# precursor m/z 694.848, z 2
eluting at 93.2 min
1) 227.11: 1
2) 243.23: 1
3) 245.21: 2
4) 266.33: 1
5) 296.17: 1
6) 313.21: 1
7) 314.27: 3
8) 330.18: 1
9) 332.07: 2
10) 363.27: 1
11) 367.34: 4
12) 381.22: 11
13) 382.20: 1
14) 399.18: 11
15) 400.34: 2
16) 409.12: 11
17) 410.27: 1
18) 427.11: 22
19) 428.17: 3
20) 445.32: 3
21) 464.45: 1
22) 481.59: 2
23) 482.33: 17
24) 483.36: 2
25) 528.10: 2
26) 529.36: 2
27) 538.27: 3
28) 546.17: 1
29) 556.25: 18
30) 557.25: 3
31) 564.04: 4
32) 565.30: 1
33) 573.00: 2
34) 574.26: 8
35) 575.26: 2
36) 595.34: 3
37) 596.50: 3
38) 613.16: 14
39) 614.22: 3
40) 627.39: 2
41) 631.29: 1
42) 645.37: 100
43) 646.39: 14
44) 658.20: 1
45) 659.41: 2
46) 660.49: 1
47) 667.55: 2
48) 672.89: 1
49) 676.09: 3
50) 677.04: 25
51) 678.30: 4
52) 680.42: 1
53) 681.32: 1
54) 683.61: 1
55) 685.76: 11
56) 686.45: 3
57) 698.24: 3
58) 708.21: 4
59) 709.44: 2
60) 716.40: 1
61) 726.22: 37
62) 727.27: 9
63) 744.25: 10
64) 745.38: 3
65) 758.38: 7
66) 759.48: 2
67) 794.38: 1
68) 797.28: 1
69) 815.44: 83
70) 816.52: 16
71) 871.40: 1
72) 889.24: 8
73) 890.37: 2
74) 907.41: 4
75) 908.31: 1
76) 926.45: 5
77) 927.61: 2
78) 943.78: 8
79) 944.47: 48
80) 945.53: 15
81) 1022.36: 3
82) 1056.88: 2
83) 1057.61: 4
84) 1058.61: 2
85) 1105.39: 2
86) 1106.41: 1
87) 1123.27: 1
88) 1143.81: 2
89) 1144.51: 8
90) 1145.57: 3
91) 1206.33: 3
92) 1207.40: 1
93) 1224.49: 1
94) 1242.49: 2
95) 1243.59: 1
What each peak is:
m/z 367.34: y3
m/z 399.18: y7-H2O++
m/z 427.11: b4-H2O
m/z 445.32: b4
m/z 482.33: y4
m/z 483.36: y4 isotope
m/z 556.25: b5-H2O
m/z 557.25: b5-H2O isotope
m/z 573.00: y10++
m/z 574.26: b5
m/z 575.26: b5 isotope
m/z 613.16: b6-H2O
m/z 645.37: y5
m/z 646.39: y5 isotope
m/z 685.76: parent-H2O++
m/z 726.22: b7-H2O
m/z 727.27: b7-H2O isotope
m/z 744.25: b7
m/z 745.38: b7 isotope
m/z 758.38: y6
m/z 759.48: y6 isotope
m/z 815.44: y7
m/z 816.52: y7 isotope
m/z 889.24: b8-H2O
m/z 907.41: b8
m/z 908.31: b8 isotope
m/z 926.45: y8-H2O
m/z 927.61: y8-H2O isotope
m/z 944.47: y8
m/z 945.53: y8 isotope
m/z 1022.36: b9
m/z 1057.61: y9
m/z 1058.61: y9 isotope
m/z 1144.51: y10
m/z 1145.57: y10 isotope
Proposed peptide: EDSIEGIYDTLK[Label:13C(6)] (near certain)
Bonds covered: 8 of 11 | From protein: Ribonucleoside-diphosphate reductase large chain 1 (RNR1, P21524) | Residues: 225-236 | Neutral mass: 1387.681 Da | Order not shown by the fragments: E1-D2, T10-K12

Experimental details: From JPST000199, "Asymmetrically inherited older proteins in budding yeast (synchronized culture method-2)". The sample analysed here came from Saccharomyces cerevisiae. The study seeks yeast proteins whose older copies are preferentially retained by mother cells at division, which may contribute to replicative aging. Virgin G1 cells were grown through one synchronized cycle while newly synthesized proteins were labelled with stable-isotope amino acids; mother and daughter cells were then separated and their proteomes analysed in three datasets, each fractionated. Conditions of this sample: run type: fraction series; material: mother cells; time: one synchronized cell cycle from virgin G1 cells; fraction: 1. Enzyme: trypsin. Instrument = LTQ Orbitrap. The fragment scans are low resolution (about ±0.5 m/z).